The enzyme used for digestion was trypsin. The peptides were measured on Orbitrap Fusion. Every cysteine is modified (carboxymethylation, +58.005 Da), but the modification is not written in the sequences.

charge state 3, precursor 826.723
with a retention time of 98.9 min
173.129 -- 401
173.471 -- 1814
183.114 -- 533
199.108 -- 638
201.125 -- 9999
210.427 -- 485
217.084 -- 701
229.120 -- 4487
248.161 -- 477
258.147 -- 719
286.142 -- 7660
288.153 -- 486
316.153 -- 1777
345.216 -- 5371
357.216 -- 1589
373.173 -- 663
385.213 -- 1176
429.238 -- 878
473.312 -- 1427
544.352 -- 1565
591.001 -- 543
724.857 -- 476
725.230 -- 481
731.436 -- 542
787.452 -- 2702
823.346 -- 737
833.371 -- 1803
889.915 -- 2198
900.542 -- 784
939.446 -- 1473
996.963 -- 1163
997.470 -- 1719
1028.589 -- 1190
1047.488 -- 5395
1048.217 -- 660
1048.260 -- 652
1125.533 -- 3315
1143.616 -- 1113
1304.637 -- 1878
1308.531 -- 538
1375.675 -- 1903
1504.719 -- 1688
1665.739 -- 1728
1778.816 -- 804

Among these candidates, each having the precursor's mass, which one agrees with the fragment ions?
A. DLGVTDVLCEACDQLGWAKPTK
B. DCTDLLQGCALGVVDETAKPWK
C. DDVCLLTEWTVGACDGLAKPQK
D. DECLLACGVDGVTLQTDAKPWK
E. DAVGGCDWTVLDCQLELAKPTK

A - DLGVTDVLCEACDQLGWAKPTK. b and y ion matches: 22 for A, 0 for B, 0 for C, 0 for D and 5 for E.

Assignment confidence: 0.99
Peaks accounted for: {"199.108": "internal-PT", "201.125": "a2", "217.084": "internal-TD", "229.120": "b2", "248.161": "y2", "258.147": "a3", "286.142": "b3", "316.153": "internal-VTD", "345.216": "y3", "357.216": "a4", "373.173": "internal-GVTD", "385.213": "b4", "429.238": "internal-TDVL", "473.312": "y4", "544.352": "y5", "787.452": "y7", "833.371": "y14^2+", "889.915": "y15^2+", "900.542": "y8", "939.446": "y16^2+", "996.963": "y17^2+", "997.470": "y17^2+ iso1", "1028.589": "y9", "1047.488": "y18^2+", "1125.533": "y20^2+", "1143.616": "y10", "1304.637": "y11", "1375.675": "y12", "1504.719": "y13", "1665.739": "y14", "1778.816": "y15"}